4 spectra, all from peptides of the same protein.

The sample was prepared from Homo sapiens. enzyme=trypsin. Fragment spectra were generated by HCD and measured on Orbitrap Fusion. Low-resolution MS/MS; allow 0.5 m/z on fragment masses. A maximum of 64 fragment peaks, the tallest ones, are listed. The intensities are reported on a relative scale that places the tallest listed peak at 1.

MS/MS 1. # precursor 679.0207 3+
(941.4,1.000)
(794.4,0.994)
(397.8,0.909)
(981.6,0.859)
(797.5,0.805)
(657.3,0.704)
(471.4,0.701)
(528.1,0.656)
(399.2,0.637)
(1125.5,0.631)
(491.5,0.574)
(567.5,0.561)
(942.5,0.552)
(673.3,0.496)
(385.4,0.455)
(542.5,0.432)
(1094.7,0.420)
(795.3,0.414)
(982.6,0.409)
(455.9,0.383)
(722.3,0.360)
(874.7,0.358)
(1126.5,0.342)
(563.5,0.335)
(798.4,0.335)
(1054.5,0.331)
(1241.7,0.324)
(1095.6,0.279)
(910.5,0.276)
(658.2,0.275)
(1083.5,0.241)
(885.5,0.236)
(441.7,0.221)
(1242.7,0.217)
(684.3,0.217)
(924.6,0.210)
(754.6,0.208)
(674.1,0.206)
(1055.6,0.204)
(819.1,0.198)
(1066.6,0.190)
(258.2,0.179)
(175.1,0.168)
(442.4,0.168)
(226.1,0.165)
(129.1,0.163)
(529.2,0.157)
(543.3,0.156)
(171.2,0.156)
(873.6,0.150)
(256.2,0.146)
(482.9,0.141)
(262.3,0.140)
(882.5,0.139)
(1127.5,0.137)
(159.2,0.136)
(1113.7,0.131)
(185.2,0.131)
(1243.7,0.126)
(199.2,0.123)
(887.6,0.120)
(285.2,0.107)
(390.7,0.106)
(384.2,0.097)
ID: VAGREGNLIAIFHEEHSR - confident
Annotation: 171.2 = b2 | 175.1 = y1 | 262.3 = y2 | 384.2 = b4 | 397.8 = y6^2 | 399.2 = y3 | 455.9 = b9^2 | 471.4 = y7^2 | 491.5 = b10^2 | 528.1 = y4 or y8^2 | 563.5 = y9^2 | 657.3 = y5 | 658.2 = y5 isotope | 673.3 = p-H2O^3 | 684.3 = b7 | 754.6 = b14^2 | 794.4 = y6 | 795.3 = y6 isotope | 797.5 = b8 | 798.4 = b8 isotope | 819.1 = b15^2 | 887.6 = b16^2 | 910.5 = b9 | 941.4 = y7 | 942.5 = y7 isotope | 981.6 = b10 | 982.6 = b10 isotope | 1054.5 = y8 | 1055.6 = y8 isotope | 1094.7 = b11 | 1095.6 = b11 isotope | 1125.5 = y9 | 1126.5 = y9 isotope | 1241.7 = b12 | 1242.7 = b12 isotope

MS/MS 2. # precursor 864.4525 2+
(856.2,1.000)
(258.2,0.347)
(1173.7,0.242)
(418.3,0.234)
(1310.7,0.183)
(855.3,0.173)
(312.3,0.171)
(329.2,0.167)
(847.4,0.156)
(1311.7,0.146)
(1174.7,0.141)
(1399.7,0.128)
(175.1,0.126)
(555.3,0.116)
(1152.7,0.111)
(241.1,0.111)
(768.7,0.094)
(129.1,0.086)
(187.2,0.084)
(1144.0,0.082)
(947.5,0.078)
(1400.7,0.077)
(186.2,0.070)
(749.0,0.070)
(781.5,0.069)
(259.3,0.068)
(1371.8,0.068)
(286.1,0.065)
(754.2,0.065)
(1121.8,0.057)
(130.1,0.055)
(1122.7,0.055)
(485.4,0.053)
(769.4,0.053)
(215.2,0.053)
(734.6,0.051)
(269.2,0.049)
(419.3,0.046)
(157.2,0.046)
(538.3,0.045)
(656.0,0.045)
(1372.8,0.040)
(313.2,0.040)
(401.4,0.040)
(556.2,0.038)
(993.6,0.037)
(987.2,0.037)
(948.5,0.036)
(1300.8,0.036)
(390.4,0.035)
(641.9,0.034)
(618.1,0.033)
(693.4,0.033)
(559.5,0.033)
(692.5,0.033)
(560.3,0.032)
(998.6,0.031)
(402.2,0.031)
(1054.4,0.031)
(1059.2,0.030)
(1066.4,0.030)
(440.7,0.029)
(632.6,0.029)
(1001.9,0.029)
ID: NFRHPEIVGYSVPGR - confident
Annotation: 157.2 = y1-H2O | 175.1 = y1 | 215.2 = y2-NH3 | 312.3 = y3-NH3 | 329.2 = y3 | 390.4 = a3 | 418.3 = b3 | 419.3 = b3 isotope | 538.3 = b4-NH3 | 555.3 = b4 | 556.2 = b4 isotope | 656.0 = y12^2 | 781.5 = b6 | 855.3 = p-H2O^2 | 947.5 = y9 | 948.5 = y9 isotope | 993.6 = b8 | 1173.7 = y11 | 1174.7 = y11 isotope | 1300.8 = b11 | 1310.7 = y12 | 1311.7 = y12 isotope | 1371.8 = a12 | 1399.7 = b12 | 1400.7 = b12 isotope

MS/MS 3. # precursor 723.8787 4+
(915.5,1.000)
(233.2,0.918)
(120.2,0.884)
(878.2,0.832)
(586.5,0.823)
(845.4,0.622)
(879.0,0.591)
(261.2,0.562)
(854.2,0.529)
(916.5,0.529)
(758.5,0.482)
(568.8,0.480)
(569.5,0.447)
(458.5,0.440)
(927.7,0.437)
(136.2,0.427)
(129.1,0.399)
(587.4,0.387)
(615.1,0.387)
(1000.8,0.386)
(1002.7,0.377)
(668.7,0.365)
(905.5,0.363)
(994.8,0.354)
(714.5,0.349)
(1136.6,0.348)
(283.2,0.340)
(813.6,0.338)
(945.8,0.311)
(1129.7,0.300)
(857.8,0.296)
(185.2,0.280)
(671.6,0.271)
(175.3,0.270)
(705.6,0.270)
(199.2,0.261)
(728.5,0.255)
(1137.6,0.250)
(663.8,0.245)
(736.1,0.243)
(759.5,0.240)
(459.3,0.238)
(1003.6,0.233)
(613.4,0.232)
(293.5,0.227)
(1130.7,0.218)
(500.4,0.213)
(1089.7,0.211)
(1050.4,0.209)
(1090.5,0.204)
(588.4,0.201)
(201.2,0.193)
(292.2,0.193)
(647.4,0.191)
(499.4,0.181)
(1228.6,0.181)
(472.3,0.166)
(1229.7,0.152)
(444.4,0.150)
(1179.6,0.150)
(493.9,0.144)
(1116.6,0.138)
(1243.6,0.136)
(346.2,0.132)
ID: KEDVTGQFPSSFVEIVTIPSLKEGER - confident
Annotation: 120.2 = immonium F | 175.3 = y1 | 444.4 = a4 or b8-H2O^2 | 458.5 = y8^2 | 472.3 = b4 | 613.4 = b6-NH3 | 615.1 = y11^2 | 663.8 = y18^3 | 671.6 = y12^2 | 736.1 = y13^2 | 758.5 = b7 | 759.5 = b7 isotope | 905.5 = b8 | 915.5 = y8 | 916.5 = y8 isotope | 994.8 = y18^2 | 1002.7 = b9 | 1003.6 = b9 isotope | 1089.7 = b10 | 1129.7 = y10 | 1130.7 = y10 isotope | 1228.6 = y11 | 1229.7 = y11 isotope

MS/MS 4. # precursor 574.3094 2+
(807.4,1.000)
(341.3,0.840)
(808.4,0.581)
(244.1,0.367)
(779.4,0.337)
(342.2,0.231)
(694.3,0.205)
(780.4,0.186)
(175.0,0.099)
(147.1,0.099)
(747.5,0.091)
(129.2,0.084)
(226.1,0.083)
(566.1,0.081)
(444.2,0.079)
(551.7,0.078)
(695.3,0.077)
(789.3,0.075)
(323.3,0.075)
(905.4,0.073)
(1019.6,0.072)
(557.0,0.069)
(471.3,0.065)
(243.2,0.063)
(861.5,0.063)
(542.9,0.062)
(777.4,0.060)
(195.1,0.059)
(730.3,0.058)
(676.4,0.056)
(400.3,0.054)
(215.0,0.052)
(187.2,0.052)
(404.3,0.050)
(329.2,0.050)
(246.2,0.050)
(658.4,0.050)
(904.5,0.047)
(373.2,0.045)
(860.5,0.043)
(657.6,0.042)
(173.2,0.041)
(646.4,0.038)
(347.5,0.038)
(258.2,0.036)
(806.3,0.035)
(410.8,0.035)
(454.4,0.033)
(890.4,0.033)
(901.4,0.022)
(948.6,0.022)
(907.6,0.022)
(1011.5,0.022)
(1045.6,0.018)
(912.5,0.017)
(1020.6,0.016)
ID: TRDYASLPPK - confident
Annotation: 129.2 = y1-H2O | 147.1 = y1 | 226.1 = y2-H2O | 244.1 = y2 | 258.2 = b2 | 341.3 = y3 | 373.2 = b3 | 454.4 = y4 | 566.1 = p-NH3^2 | 676.4 = b6-H2O | 694.3 = b6 | 695.3 = b6 isotope | 779.4 = a7 | 789.3 = b7-H2O | 807.4 = b7 | 808.4 = b7 isotope | 890.4 = y8 | 904.5 = b8

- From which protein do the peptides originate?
  Dynamin-binding protein (DNMBP, Q6XZF7).